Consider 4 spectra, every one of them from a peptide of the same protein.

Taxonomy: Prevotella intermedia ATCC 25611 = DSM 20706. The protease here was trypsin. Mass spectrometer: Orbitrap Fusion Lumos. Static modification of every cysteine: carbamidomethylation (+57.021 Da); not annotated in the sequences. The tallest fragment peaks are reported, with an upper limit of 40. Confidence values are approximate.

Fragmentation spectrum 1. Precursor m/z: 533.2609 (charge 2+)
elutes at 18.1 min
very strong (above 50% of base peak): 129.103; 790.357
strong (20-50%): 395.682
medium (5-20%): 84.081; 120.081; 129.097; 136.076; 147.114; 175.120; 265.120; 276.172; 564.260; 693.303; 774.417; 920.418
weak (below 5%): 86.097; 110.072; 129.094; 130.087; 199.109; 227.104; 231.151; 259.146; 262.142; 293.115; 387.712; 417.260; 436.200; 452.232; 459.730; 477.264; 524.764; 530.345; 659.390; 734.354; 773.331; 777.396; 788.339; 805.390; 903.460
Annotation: y1 +R at 175.120, y3 +CT at 436.200, y4 +Q at 564.260, y5 +E at 693.303, y7^2+ +KP at 459.730, b2 +FK at 276.172, b6 at 790.357, b6^2+ at 395.682, b2-NH3 at 259.146, b6-NH3 at 773.331, int. PE-CO at 199.109, int. PE at 227.104, imm K-NH3 at 84.081, imm F at 120.081
Potential peptides:
1. FKPEQCTR	99%
Likely co-fragmented peptide: YEDEINKR/2 at m/z 533.76, with b2 at 293.115, y3 at 417.260, y4 at 530.345, y5 at 659.390, y6 at 774.417, y7 at 903.460

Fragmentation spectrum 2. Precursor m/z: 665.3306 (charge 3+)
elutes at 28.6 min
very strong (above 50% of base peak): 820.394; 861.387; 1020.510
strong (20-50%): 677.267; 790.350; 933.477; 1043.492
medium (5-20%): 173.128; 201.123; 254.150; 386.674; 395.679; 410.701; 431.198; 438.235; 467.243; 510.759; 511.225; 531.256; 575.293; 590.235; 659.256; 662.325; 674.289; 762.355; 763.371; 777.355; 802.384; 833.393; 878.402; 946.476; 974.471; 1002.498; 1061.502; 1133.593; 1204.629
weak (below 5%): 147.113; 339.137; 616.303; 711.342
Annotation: y1 +K at 147.113, y4 +GAY at 438.235, y5 +H at 575.293, y6 +S at 662.325, y7 +T at 763.371, y8 +G at 820.394, y8^2+ at 410.701, y9 +I at 933.477, y9^2+ at 467.243, y10 +S at 1020.510, y10^2+ at 510.759, y11 +I at 1133.593, y12 +A at 1204.629, b5 at 590.235, b6 +S at 677.267, b6^2+ at 339.137, b7 +L at 790.350, b7^2+ at 395.679, b8 +A at 861.387, b8^2+ at 431.198, b9 +I at 974.471, b10 +S at 1061.502, b10^2+ at 531.256, b12^2+ +IG at 616.303, y8-H2O at 802.384, y10-H2O at 1002.498, b6-H2O at 659.256, b7-H2O^2+ at 386.674, b10-H2O at 1043.492, a7 at 762.355, a8 at 833.393, a9 at 946.476, int. SL-CO at 173.128, int. SL at 201.123
Potential peptides:
1. RTGCDSLAISIGTSHGAYK	99%

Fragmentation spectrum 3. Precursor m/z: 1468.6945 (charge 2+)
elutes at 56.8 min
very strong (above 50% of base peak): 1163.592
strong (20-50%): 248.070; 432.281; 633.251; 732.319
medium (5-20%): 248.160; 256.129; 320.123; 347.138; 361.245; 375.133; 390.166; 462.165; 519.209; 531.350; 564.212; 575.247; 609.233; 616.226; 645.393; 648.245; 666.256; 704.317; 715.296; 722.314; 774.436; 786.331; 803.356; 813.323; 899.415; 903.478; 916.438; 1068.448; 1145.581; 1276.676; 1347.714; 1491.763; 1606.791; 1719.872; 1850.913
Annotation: y2 +TK at 248.160, y3 +L at 361.245, y4 +A at 432.281, y5 +V at 531.350, y6 +N at 645.393, y7 +E at 774.436, y8 +E at 903.478, y10 +PY at 1163.592, y11 +L at 1276.676, y12 +A at 1347.714, y14 +GS at 1491.763, y15 +D at 1606.791, y16 +I at 1719.872, y17 +M at 1850.913, b2 +SC at 248.070, b3 +V at 347.138, b4 +D at 462.165, b5 +F at 609.233, b6 +G at 666.256, b7 +F at 813.323, y10-H2O at 1145.581, b6-H2O at 648.245, b10-H2O at 1068.448, int. DFG at 320.123, int. CVD at 375.133, int. PYE at 390.166, int. PYEE at 519.209, int. PYEEN at 633.251, int. PYEENV at 732.319
Potential peptides:
1. SCVDFGFSSVMIDGSALPYEENVALTK	99%

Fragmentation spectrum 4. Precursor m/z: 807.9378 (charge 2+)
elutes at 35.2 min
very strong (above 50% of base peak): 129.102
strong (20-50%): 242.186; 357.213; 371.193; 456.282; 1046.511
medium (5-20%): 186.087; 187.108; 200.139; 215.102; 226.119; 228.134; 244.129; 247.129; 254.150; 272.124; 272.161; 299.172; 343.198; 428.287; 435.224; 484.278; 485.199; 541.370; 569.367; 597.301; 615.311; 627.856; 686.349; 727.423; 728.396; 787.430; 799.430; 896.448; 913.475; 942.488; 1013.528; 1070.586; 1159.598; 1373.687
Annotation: y2 +LD at 247.129, y7 at 787.430, y10 +GSD at 1046.511, y11 +L at 1159.598, y13 +DV at 1373.687, b2 +IK at 242.186, b3 +D at 357.213, b4 +V at 456.282, b5 +L at 569.367, b9 at 942.488, b10 +K at 1070.586, b12^2+ +LA at 627.856, a4 at 428.287, a5 at 541.370, parent-NH3^2+ at 799.430, int. LAN at 299.172, int. KDV at 343.198
Potential peptides:
1. IKDVLGSDNKLANLD	99%

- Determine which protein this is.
  Fructose-1,6-bisphosphate aldolase, class II (fba, A0A2A6ECV4).

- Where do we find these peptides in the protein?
  SCVDFGFSSVMIDGSALPYEENVALTK (105-131), RTGCDSLAISIGTSHGAYK (177-195), FKPEQCTR (196-203), IKDVLGSDNKLANLD (323-337).

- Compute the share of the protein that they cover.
  Covered residues: 69/337 (20%).